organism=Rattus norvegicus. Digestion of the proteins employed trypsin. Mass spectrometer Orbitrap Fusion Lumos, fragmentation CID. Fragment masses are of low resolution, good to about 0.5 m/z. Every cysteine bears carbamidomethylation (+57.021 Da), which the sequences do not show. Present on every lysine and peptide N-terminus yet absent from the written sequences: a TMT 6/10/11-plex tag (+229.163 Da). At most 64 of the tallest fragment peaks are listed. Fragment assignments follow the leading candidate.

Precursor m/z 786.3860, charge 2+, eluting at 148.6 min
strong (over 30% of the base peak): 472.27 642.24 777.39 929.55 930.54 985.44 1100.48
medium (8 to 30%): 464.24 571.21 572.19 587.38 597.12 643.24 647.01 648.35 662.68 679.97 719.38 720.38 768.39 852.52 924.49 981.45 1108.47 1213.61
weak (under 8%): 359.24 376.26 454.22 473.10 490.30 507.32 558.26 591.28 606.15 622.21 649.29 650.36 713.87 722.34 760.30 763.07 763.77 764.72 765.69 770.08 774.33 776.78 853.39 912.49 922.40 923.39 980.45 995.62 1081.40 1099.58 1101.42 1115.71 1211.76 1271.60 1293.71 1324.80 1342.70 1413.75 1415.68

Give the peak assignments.
- b7, 1100.48
- y4, 472.27
- precursor-H2O++, 777.39
- b6, 985.44
- y5, 587.38
- b8, 1213.61
- y9, 1108.47
- b5-H2O, 852.52
- b2, 464.24
- y8, 922.40
- y10, 1271.60
- b3, 650.36
- y3, 359.24
- y4 M+1, 473.10
- y8 M+1, 923.39
- b5-H2O M+1, 853.39
- b7 M+1, 1101.42
- y4-H2O, 454.22

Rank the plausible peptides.
AYWGYDDLPSR [firm]

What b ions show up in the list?
b2, b3, b6, b7 and b8.

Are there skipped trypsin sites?
No site was missed.